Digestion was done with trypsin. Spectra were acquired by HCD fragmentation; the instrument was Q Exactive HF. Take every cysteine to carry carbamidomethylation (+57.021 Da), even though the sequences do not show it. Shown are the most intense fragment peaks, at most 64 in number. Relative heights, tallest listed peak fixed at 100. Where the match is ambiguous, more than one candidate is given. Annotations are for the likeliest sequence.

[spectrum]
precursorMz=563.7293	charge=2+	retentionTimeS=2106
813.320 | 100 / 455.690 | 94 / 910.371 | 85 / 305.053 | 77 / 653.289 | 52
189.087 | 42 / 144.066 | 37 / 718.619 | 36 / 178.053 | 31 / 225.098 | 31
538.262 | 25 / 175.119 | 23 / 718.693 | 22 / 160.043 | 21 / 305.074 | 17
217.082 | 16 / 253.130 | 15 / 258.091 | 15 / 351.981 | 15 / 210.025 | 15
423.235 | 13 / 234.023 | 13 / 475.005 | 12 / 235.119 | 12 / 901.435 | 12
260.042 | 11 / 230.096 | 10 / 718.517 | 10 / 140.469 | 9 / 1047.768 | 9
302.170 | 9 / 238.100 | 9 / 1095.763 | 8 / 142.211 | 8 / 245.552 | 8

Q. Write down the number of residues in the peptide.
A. It has 9 residues.

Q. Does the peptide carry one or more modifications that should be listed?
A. No modification to report.

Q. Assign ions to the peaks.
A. y_1 at 175.12, y_3 at 423.24, y_4 at 538.26, y_5 at 653.29, y_6 at 813.32, y_7 at 910.37, y_7^2+ at 455.69, b_2 at 217.08, a_2 at 189.09, int(PC-CO) at 230.10, int(PC) at 258.09

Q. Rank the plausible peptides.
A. {"DTPCDDFTR": 0.99}

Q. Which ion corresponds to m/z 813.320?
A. Ion: y_6. m/z: 813.320. Corresponds to the last 6 residues (CDDFTR), charge 1+.

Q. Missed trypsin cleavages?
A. No.